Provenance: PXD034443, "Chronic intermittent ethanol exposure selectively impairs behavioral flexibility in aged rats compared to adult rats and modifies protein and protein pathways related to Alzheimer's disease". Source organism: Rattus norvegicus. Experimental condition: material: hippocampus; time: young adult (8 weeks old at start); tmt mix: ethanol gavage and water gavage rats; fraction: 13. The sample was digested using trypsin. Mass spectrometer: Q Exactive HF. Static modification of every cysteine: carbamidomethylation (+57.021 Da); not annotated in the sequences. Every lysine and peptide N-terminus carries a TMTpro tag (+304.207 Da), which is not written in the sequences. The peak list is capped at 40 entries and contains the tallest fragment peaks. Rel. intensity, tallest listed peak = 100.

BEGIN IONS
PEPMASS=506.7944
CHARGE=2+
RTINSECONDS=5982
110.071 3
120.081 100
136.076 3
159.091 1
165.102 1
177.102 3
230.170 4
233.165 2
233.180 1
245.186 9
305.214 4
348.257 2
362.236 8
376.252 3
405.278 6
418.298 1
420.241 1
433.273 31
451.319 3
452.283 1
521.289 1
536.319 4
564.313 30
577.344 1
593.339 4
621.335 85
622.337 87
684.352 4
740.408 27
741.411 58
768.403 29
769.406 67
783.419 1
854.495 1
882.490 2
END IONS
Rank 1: GAMGFIL (45%) or GAMGFLL (45%)
Mass alone cannot separate the I and L versions.
Precursor neutral mass: 1011.574 Da
Assigned peaks, assuming the first:
| m/z | ion |
|---|---|
| 120.081 | Imm-F |
| 245.186 | y(2) |
| 305.214 | whole tag |
| 362.236 | b(1) |
| 405.278 | a(2) |
| 433.273 | b(2) |
| 536.319 | a(3) |
| 564.313 | b(3) |
| 593.339 | a(4) |
| 621.335 | b(4) |
| 740.408 | a(5) |
| 768.403 | b(5) |